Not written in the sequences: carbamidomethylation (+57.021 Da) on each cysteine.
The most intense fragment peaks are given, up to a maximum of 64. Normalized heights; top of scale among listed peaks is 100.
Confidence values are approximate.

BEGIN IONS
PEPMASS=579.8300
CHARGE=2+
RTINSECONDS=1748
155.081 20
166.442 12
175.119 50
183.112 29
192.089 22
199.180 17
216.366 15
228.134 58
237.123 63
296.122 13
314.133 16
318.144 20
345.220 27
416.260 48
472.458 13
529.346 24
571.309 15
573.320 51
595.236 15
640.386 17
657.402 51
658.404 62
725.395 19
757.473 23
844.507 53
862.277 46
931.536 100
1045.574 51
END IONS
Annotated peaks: y1 175.12, y3 345.22, y4 416.26, y5 529.35, precursor-NH3²⁺ 571.31, y6-NH3 640.39, y6 657.40, y10 1045.57
Ranked matches:
1) LN[+0.9840]SSVQLAGLR, probability 40%
2) LNSSVQ[+0.9840]LAGLR, probability 40%
3) LNSSVQLAGLR with an M+1 precursor, probability 20%
Source protein: Armadillo repeat-containing X-linked protein 3 (ARMCX3, Q9UH62)
Residues: 216-226
Taxon: Homo sapiens
Observed mass: 1157.645 Da

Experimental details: Sample origin: Homo sapiens. Digested with trypsin. Note that fragmentation was by HCD.